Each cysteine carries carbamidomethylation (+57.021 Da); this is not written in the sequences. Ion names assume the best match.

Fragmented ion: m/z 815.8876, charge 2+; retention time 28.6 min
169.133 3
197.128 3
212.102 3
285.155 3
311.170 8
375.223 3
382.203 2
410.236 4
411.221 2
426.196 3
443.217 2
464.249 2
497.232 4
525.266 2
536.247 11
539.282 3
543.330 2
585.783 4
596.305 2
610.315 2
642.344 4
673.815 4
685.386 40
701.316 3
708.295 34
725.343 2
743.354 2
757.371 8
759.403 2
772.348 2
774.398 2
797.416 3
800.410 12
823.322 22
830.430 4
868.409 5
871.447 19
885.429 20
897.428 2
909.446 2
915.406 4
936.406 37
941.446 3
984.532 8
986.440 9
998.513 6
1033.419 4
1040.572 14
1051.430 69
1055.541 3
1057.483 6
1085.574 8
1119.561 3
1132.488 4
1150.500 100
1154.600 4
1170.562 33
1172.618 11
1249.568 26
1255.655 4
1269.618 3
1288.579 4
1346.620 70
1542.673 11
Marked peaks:
- int(PV-CO), 169.13
- int(PV), 197.13
- int(NP), 212.10
- b3, 285.16
- int(NPV), 311.17
- b4, 382.20
- int(NPVV), 410.24
- int(PVVD), 411.22
- b5-NH3, 464.25
- y4, 536.25
- y12^2, 673.82
- y6, 708.30
- y7, 823.32
- y8, 936.41
- y9-H2O, 1033.42
- y9, 1051.43
- y10-H2O, 1132.49
- y10, 1150.50
- y11, 1249.57
- y12, 1346.62
Sequence: VANPVVDLDGDEMTR (high)
Mods: none
Chemical formula: C67H111N19O26S
Theoretical neutral mass: 1629.7668 Da
Matched intensity: 58%
Bonds covered: 8 of 14
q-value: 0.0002
Measured neutral mass: 1629.761 Da

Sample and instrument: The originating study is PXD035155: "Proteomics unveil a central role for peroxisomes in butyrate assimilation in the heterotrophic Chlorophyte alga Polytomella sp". The sample comes from Polytomella sp. SAG 198.80. The sample: strain: SAG 198.80; material: cells; medium: HBP medium with butyrate (1 gC/L); time: exponential growth phase. enzyme=trypsin. Spectra were acquired on Q Exactive HF.